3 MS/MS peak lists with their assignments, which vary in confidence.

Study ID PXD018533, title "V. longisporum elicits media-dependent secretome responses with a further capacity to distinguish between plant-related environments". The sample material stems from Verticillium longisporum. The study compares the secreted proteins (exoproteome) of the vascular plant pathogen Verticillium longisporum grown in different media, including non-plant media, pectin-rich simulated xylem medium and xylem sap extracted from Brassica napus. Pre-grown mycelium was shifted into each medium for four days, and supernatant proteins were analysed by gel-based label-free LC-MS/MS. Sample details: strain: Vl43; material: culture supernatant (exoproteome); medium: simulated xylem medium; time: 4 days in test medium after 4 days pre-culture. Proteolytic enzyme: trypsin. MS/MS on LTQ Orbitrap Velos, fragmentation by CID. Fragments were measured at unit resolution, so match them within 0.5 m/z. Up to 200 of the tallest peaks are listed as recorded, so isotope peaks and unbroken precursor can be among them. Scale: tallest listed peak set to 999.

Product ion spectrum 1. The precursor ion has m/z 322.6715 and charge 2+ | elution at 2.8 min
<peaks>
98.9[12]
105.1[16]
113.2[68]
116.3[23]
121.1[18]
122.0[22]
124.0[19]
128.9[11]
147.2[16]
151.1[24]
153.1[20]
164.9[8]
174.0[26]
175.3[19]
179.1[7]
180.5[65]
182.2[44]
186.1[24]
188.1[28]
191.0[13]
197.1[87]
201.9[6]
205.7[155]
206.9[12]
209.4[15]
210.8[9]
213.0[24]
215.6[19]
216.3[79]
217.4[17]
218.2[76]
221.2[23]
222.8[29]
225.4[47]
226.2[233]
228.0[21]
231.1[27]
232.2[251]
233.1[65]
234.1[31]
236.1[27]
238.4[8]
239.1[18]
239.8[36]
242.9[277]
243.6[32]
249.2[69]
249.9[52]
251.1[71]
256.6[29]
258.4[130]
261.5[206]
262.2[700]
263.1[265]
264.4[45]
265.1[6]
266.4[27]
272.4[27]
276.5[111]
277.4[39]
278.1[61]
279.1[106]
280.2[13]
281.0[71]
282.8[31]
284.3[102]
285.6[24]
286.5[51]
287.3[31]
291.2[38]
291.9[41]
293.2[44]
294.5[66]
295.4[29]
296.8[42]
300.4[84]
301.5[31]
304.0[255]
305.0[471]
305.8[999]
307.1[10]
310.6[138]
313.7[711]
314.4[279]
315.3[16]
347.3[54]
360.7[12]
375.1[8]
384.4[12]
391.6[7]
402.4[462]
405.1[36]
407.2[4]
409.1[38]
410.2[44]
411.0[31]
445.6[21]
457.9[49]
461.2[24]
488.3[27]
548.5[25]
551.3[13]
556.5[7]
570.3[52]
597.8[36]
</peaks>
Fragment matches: no ion series assigned
Suggested sequence: none found

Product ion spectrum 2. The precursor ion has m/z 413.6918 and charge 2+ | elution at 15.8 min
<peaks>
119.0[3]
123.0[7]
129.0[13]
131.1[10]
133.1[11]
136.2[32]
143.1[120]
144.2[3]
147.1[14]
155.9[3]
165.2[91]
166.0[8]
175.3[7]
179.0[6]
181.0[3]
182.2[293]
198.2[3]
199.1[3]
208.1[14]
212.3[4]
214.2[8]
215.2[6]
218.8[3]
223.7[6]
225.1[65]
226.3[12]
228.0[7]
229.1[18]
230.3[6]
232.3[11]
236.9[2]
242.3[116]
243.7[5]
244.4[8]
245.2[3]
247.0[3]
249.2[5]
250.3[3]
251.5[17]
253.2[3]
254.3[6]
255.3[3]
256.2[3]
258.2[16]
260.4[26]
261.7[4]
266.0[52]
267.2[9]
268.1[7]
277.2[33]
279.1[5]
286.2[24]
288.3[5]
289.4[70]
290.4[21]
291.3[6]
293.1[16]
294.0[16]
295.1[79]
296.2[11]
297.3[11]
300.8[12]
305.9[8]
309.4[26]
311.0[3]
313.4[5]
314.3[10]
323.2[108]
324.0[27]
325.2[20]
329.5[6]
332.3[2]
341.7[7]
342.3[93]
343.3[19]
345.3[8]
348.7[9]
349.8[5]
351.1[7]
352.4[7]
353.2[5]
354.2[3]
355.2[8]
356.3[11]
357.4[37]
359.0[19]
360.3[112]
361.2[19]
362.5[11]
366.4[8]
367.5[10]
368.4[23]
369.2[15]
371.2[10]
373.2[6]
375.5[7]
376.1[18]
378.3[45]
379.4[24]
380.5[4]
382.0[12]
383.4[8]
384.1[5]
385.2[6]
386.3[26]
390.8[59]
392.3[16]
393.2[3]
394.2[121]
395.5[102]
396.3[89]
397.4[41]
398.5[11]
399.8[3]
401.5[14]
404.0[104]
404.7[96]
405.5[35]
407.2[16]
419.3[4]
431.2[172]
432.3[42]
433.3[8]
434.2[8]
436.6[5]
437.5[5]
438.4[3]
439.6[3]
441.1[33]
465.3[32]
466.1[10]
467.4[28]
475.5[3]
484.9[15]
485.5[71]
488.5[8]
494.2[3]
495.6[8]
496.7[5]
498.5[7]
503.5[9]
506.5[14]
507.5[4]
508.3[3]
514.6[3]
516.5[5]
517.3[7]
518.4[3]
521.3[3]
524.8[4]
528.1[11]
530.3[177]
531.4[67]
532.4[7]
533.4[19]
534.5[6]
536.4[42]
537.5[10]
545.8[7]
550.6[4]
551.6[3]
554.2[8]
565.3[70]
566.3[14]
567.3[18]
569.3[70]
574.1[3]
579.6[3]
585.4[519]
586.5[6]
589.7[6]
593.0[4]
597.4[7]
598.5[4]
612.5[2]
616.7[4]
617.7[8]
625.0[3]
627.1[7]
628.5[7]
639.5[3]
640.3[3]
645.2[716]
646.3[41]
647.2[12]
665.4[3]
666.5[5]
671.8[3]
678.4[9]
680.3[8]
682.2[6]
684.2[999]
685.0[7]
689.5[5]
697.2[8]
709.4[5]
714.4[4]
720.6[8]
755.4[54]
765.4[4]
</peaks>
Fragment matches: no ion series assigned
Suggested sequence: no reliable match

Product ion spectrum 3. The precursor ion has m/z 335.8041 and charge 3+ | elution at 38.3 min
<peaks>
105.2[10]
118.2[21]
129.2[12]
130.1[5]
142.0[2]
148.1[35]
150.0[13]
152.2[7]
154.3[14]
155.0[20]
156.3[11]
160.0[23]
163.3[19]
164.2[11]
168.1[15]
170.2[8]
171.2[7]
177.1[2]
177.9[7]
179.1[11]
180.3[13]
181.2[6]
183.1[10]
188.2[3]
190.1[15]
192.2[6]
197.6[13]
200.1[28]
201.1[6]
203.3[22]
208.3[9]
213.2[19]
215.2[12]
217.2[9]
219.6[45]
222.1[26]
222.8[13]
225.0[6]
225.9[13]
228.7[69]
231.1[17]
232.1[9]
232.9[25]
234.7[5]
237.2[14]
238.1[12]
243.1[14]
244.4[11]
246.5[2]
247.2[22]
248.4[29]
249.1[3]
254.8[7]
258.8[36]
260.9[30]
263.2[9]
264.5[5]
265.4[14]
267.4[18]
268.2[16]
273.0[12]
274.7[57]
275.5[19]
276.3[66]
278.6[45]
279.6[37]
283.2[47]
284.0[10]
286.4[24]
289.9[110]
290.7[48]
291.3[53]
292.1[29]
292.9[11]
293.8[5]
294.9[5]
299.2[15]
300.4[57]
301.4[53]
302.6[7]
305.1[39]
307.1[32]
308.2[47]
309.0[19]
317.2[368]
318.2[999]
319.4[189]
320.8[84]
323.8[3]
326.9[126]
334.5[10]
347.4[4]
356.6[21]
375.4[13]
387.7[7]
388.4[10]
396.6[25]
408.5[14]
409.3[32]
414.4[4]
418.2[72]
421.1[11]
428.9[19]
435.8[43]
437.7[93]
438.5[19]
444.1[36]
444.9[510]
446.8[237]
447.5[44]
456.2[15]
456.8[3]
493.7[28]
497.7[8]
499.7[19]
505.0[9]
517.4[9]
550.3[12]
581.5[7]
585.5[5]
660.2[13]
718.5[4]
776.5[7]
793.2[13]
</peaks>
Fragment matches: no ion series assigned
Suggested sequence: unassigned